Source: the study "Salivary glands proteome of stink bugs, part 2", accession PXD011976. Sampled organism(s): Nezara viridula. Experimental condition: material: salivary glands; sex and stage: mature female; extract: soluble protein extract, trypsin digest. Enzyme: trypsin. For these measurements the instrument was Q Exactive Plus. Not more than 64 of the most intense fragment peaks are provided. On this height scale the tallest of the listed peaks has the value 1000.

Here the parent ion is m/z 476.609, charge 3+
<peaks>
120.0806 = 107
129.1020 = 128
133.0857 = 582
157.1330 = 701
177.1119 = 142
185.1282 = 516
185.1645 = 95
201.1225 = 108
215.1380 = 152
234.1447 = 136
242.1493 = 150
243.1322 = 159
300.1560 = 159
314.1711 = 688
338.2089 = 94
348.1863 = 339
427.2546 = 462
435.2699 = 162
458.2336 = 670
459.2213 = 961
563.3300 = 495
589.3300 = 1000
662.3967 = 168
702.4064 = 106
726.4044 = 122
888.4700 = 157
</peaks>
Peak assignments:
y2: 234.1447
y3: 348.1863
y5: 589.3300
y8: 888.4700
b2: 185.1282
b3: 314.1711
b4: 427.2546
b7: 726.4044
y1-H2O: 129.1020
y4-H2O: 458.2336
y4-NH3: 459.2213
a2: 157.1330
internal-LE-CO: 215.1380
internal-LQ: 242.1493
internal-LE: 243.1322
internal-LAD: 300.1560
Putative peptide: ALEILADILQNSK
Estimated probability: 99%
Calculated mass: 1426.8031 Da; Intensity explained: 76%; Bond coverage: 8 of 12; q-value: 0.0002; Organism: Nezara viridula; Observed mass: 1426.805 Da; Order not fixed by the main ion series: A1-L2, A6-D7, L9-Q10, S12-K13